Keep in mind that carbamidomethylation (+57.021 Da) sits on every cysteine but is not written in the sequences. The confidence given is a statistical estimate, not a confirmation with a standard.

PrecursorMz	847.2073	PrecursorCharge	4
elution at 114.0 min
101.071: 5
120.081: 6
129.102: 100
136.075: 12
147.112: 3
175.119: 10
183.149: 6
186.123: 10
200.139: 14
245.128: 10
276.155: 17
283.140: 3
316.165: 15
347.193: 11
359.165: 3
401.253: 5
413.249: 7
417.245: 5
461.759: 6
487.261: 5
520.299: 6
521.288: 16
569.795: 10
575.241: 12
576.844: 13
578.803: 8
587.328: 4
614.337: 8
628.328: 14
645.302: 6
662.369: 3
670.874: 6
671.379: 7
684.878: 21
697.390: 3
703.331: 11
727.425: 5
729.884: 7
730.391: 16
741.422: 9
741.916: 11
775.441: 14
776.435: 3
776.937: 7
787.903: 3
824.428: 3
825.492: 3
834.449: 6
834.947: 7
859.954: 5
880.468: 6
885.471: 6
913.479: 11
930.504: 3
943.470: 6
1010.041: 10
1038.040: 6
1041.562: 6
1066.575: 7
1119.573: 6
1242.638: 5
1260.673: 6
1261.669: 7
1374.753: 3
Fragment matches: 120.081 is Imm-F, 276.155 is y2, 316.165 is internal PFA, 347.193 is y3, 359.165 is internal DSR, 487.261 is internal SRDK, 520.299 is y14^3, 521.288 is b9^2, 569.795 is b10-H2O^2, 575.241 is b5, 578.803 is b10^2, 628.328 is b11^2, 684.878 is b12^2, 703.331 is b6, 741.422 is b13^2, 775.441 is y7, 776.937 is b14^2, 834.449 is b15^2, 834.947 is b15^2 iso1, 859.954 is y15^2, 885.471 is a8, 913.479 is b8, 1041.562 is b9, 1119.573 is b20-NH3^2, 1260.673 is y11, 1261.669 is y11 iso1
Best candidate: TDSRDKPLKDVIIADCGKIEVEKPFAIAKE, very high
Mods: only the fixed ones
Error: +1.1 ppm
Source protein: Peptidyl-prolyl cis-trans isomerase B (PPIB, P23284)
Measured neutral mass: 3384.800 Da
Residues whose order the peaks leave open: T1-D5, P7-L8, G17-I19, E20-K23, P24-I27, K29-E30

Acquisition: The sample was prepared from Homo sapiens. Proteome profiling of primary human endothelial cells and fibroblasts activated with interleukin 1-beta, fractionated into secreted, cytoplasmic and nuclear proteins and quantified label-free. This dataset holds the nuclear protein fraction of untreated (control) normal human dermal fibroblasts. The spectra were recorded with HCD fragmentation.